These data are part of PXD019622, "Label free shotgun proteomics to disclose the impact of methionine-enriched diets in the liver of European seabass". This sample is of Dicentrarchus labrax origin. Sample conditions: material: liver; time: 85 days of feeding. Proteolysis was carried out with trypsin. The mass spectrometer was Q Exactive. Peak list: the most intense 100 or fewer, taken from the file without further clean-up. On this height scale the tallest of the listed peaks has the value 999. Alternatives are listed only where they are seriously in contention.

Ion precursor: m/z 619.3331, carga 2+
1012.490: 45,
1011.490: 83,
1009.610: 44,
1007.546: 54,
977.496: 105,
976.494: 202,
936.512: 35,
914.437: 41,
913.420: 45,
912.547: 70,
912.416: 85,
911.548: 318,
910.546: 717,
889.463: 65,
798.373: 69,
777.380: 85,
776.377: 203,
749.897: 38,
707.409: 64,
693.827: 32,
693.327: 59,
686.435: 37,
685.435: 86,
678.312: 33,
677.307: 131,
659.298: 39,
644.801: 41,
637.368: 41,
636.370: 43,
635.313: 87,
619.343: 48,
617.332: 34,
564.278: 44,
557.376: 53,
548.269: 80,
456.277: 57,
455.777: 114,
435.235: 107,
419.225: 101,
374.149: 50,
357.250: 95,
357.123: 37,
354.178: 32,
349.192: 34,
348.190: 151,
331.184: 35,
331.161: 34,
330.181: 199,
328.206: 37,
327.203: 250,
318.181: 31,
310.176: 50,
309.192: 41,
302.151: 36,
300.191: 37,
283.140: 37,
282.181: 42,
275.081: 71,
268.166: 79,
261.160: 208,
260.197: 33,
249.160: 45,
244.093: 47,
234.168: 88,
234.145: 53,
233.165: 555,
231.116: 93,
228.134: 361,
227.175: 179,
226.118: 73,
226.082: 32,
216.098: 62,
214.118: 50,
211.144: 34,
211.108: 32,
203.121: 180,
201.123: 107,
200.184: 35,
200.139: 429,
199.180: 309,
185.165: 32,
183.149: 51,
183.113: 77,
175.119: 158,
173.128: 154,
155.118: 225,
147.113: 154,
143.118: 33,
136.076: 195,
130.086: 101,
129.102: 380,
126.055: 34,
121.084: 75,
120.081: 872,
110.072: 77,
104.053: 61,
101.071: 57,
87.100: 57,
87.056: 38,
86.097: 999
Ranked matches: {"VMATQAFAASLK": "95%"}
Molecular formula: C55H92N14O16S | Calculated monoisotopic mass: 1236.6536 Da | Precursor mass error: -1.6 ppm | Share of listed intensity explained: 28% | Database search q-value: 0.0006 | Source protein: RING-type E3 ubiquitin transferase (trim25, A0A8C4F4N8) | Organism: Dicentrarchus labrax | Observed mass: 1236.652 Da | Order not fixed by the main ion series: V1-M2, T4-Q5, F7-S10
Fragment assignments: 86.097 (imm L/I); 120.081 (imm F); 129.102 (y1-H2O+); 203.121 (a2+); 147.113 (y1+); 130.086 (y1-NH3+); 231.116 (b2+); 121.084 (imm F M+1); 707.409 (y7+); 104.053 (imm M); 87.100 (imm L/I M+1); 101.071 (imm Q); 1007.546 (y10+); 310.176 (y6-NH3++); 636.370 (y6+); 302.151 (b3+); 936.512 (y9+); 260.197 (y2+)
Likely also present: FLSIVEEANSK [z=2] - 234.145 (y2+); 261.160 (b2+); 348.190 (b3+); 419.225 (y4+); 548.269 (y5+); 677.307 (y6+); 776.377 (y7+); 889.463 (b8+); 976.494 (y9+)